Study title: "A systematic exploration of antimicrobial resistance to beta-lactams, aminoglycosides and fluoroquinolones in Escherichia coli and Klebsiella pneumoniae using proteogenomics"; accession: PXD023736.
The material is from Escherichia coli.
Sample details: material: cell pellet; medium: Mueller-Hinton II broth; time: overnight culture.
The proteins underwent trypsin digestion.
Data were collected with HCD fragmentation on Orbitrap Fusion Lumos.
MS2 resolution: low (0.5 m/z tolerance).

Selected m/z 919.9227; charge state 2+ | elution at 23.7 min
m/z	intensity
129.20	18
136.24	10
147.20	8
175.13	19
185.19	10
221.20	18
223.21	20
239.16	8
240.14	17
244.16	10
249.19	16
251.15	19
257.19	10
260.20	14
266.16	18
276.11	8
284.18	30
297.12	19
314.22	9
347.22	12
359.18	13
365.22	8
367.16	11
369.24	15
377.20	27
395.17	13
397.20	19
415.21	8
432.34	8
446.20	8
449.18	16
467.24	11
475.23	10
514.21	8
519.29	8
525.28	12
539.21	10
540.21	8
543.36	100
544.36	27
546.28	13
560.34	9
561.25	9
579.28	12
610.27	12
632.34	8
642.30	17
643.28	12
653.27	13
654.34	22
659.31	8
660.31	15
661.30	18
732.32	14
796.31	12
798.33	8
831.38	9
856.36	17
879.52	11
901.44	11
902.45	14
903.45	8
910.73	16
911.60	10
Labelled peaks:
- 129.20: y1-H2O
- 147.20: y1
- 239.16: b2-H2O
- 240.14: b2-NH3
- 257.19: b2
- 297.12: b3-NH3
- 314.22: b3
- 377.20: y3-H2O
- 395.17: y3
- 446.20: a4
- 539.21: y5
- 610.27: y6
- 660.31: a6
- 796.31: y8
- 798.33: b7-H2O
ID: QQGC[Carbamidomethyl]TLQQVADASGM[Oxidation]TK (very high, 98%)
Molecular formula: C72H123N23O29S2; Calculated mass: 1837.8298 Da; Error: +0.5 ppm; Backbone bonds with an ion: 7 of 16; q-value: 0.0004; Protein: Trifunctional NAD biosynthesis/regulator protein NadR (nadR, P27278); Residues: 13-29; Organism: Escherichia coli; Measured neutral mass: 1837.831 Da; Stretches of unproven order: C4-V9, A10-D11, S13-G14, M15-T16